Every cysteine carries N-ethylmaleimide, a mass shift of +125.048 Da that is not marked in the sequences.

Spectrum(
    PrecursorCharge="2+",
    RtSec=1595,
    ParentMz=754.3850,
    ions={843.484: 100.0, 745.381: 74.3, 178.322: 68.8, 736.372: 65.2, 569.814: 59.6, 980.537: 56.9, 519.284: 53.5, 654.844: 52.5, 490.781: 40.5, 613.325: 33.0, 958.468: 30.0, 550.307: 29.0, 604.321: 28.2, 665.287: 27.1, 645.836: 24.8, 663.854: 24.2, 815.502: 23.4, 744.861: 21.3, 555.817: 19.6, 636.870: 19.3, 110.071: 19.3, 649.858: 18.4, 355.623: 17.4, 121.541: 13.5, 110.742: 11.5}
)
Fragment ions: [(665.287, "y6+"), (958.468, "y9+"), (550.307, "b5+"), (843.484, "b8+"), (980.537, "b9+"), (490.781, "b9++"), (519.284, "b10++"), (569.814, "b11++"), (613.325, "b12++"), (663.854, "b13++"), (604.321, "b12-H2O++"), (654.844, "b13-H2O++"), (745.381, "p-H2O++"), (110.071, "imm(H)")]
Best match: RPQPAPPVHGTSTY
Match probability: 0.99
Modifications: none
Molecular formula: C67H102N20O20
Mass error: -1.6 ppm
Protein match: linoleate 8R-lipoxygenase (FGENESH: predicted gene_11.116, A0A0K3CJB8)
Position in protein: 674-687
Species: Rhodotorula toruloides
Termini: one end was not made by the enzyme

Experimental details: Organisms in this study: Yarrowia lipolytica and Rhodotorula toruloides. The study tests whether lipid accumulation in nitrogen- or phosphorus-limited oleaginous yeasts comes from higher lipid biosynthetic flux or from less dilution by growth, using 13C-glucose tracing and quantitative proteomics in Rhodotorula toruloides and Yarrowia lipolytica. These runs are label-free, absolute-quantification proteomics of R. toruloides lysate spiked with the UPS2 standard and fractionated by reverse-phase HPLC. Experimental condition: strain: IFO0880; material: cells; method: label-free data-dependent acquisition, Orbitrap Fusion Lumos. The peptides result from digestion with trypsin. MS/MS fragmentation: HCD.